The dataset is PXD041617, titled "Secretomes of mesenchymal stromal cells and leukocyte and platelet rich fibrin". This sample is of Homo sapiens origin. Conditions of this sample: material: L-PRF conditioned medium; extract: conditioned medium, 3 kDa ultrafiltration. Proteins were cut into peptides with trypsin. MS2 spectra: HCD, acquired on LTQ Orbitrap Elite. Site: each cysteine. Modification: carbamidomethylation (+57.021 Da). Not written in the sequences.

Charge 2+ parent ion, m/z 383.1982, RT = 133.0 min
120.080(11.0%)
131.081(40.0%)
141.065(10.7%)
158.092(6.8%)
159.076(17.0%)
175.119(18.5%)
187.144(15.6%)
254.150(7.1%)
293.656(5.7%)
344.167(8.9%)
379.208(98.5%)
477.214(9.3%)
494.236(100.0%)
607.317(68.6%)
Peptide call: GTLDGFR
Probability correct: 98%
Modified residues: none
Formula: C33H52N10O11
Precursor error: +0.2 ppm
Explained intensity: 91%
Bonds covered: 4 of 6
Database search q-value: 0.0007
From protein: Fibrinogen alpha chain (FGA, P02671)
Position in protein: 504-510
Precursor neutral mass: 764.382 Da
Matched peaks: 494.236: y4 | 379.208: y3 | 607.317: y5 | 131.081: a2 | 175.119: y1 | 159.076: b2 | 120.080: immonium F | 141.065: b2-H2O | 254.150: b3-H2O | 158.092: y1-NH3